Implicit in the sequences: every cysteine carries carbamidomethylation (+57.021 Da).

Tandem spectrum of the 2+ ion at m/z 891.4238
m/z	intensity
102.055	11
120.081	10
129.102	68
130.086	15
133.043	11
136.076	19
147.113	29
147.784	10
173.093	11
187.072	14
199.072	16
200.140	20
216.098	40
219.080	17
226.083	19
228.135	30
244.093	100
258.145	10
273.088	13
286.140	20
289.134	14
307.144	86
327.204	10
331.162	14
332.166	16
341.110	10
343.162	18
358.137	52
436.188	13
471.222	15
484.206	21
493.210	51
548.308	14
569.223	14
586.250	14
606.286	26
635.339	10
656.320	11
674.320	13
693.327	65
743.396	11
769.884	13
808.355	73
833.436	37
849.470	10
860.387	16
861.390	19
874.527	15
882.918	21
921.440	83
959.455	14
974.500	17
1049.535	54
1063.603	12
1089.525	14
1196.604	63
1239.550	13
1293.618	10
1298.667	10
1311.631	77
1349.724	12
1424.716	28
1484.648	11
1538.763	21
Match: NENLDFKIDSLGECK (99%)
Mods: only the fixed ones; Molecular formula: C75H120N20O28S; Theoretical neutral mass: 1780.8302 Da; Mass error: +1.6 ppm; Matched intensity: 75%; Observed mass: 1780.833 Da
What each peak is: [(102.06, "imm(E)"), (120.08, "imm(F)"), (129.10, "y1-H2O"), (130.09, "y1-NH3"), (133.04, "imm(C(cam))"), (147.11, "y1"), (187.07, "internal GE"), (200.14, "internal NL-CO"), (216.10, "a2"), (226.08, "b2-H2O"), (228.14, "internal NL"), (244.09, "b2"), (258.15, "internal SLG"), (289.13, "y2-H2O"), (307.14, "y2"), (341.11, "b3-NH3"), (343.16, "internal NLD"), (358.14, "b3"), (436.19, "y3"), (471.22, "b4"), (493.21, "y4"), (569.22, "b5-NH3"), (586.25, "b5"), (656.32, "y11++"), (693.33, "y6"), (769.88, "y13++"), (808.36, "y7"), (882.92, "p-NH3++"), (921.44, "y8"), (974.50, "b8"), (1049.54, "y9"), (1089.53, "b9"), (1196.60, "y10"), (1293.62, "y11-H2O"), (1311.63, "y11"), (1424.72, "y12"), (1538.76, "y13")]

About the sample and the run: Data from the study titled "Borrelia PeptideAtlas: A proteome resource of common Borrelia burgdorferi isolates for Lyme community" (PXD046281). Sample from Borreliella burgdorferi. Sample conditions: run type: fraction series; strain: B31-5A4; extract: total proteome, high pH reversed-phase fractionation; fraction: fraction 11.